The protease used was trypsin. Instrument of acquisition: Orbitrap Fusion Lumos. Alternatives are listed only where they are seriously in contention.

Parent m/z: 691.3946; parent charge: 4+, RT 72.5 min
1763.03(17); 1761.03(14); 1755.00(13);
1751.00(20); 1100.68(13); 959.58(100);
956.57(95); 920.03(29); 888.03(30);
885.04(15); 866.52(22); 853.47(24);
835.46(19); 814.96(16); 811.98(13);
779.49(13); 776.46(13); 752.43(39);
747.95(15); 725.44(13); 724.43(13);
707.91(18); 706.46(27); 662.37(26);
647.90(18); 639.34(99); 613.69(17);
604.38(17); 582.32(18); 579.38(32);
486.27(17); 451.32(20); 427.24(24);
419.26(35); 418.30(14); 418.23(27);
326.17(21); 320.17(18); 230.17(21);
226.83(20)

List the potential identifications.
[+304.2071]-NYGITAPIDVHLM[+15.9949]VK[+304.2071]PVDR
Assignment confidence: near certain, 99%

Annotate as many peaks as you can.
639.34 [b3] | 752.43 [b4] | 419.26 [b1] | 888.03 [y13-CH4SO²⁺] | 920.03 [y13²⁺] | 853.47 [b5] | 326.17 [int PID] | 835.46 [b5-H2O] | 582.32 [b2] | 707.91 [y9²⁺] | 613.69 [y13³⁺] | 486.27 [y4] | 814.96 [y11²⁺] | 724.43 [a4] | 776.46 [int M[+15.9949]VK[+304.2071]P] | 1100.68 [y7-CH4SO]

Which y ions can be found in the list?
y4, y9, y11 and y13.

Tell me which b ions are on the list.
b1, b2, b3, b4 and b5.